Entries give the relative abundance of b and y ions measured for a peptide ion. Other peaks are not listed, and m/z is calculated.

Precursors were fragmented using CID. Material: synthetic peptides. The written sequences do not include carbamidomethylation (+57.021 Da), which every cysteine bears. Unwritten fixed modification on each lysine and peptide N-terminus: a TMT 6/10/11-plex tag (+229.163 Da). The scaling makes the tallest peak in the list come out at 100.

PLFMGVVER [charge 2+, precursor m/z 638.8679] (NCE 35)
Peak: 251.65 / 4 y4++
Peak: 304.16 / 4 y2
Peak: 327.22 / 2 b1
Peak: 403.23 / 6 y3
Peak: 440.31 / 40 b2
Peak: 502.30 / 4 y4
Peak: 559.32 / 44 y5
Peak: 587.38 / 50 b3
Peak: 690.36 / 46 y6
Peak: 718.42 / 31 b4
Peak: 775.44 / 61 b5
Peak: 837.43 / 64 y7
Peak: 874.51 / 100 b6
Peak: 950.51 / 24 y8
Peak: 973.57 / 65 b7
Peak: 1102.62 / 87 b8

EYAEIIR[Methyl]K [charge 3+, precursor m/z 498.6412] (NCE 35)
Peak: 188.64 / 3 y1++
Peak: 330.24 / 3 y3++
Peak: 359.21 / 8 b1
Peak: 376.28 / 34 y1
Peak: 386.78 / 100 y4++
Peak: 451.31 / 2 y5++
Peak: 486.82 / 3 y6++
Peak: 522.28 / 5 b2
Peak: 546.39 / 1 y2
Peak: 559.82 / 10 b7++
Peak: 568.36 / 79 y7++
Peak: 593.31 / 10 b3
Peak: 722.36 / 65 b4
Peak: 835.44 / 22 b5
Peak: 948.52 / 7 b6

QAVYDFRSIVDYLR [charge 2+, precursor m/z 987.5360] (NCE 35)
Peak: 358.23 / 8 b1
Peak: 429.27 / 11 b2
Peak: 451.27 / 53 y3
Peak: 528.33 / 13 b3
Peak: 566.29 / 3 y4
Peak: 584.83 / 6 y9++
Peak: 598.82 / 1 b8++
Peak: 642.34 / 6 y10++
Peak: 655.36 / 1 b9++
Peak: 665.36 / 2 y5
Peak: 691.40 / 8 b4
Peak: 704.89 / 2 b10++
Peak: 762.41 / 21 b11++
Peak: 773.41 / 2 y12++
Peak: 778.45 / 3 y6
Peak: 806.42 / 100 b5
Peak: 808.93 / 4 y13++
Peak: 843.94 / 7 b12++
Peak: 865.48 / 11 y7
Peak: 900.48 / 15 b13++
Peak: 953.49 / 4 b6
Peak: 1109.59 / 10 b7
Peak: 1168.65 / 52 y9
Peak: 1196.63 / 1 b8
Peak: 1283.67 / 2 y10
Peak: 1309.71 / 2 b9
Peak: 1408.78 / 3 b10
Peak: 1446.74 / 1 y11
Peak: 1523.81 / 71 b11
Peak: 1686.87 / 2 b12
Peak: 1799.95 / 7 b13